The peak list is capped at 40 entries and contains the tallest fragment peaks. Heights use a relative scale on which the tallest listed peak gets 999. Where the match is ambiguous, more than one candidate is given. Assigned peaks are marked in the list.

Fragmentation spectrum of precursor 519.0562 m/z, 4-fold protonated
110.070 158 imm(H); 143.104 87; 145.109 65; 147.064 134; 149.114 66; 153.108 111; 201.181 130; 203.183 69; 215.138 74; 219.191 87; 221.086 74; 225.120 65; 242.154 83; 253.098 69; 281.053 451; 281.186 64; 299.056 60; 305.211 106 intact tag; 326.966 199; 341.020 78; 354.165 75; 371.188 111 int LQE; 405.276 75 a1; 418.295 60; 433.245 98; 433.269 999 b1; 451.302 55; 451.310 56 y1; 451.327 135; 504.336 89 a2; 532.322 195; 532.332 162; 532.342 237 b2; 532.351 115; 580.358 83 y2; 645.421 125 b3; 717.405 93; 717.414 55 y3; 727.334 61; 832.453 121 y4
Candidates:
  (+304.21)-QVILQELLDHEK(+304.21) | 0.99
PTMs: an iTRAQ 8-plex tag on the N-terminus and an iTRAQ 8-plex tag on K12
Molecular formula: C79[13C]14H157N23[15N]2O27
Monoisotopic mass: 2072.2091 Da
Explained intensity: 42%
From protein: WDFY family member 4 (WDFY4, A0ABI7WG71)
Protein positions: 2380-2391
Species: Felis catus
Order not fixed by the main ion series: L4-L8

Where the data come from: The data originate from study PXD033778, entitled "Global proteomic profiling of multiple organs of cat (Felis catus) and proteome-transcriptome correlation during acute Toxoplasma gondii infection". Sample from Felis catus. Enzymatic digestion was performed using trypsin. Which instrument? TripleTOF 5600.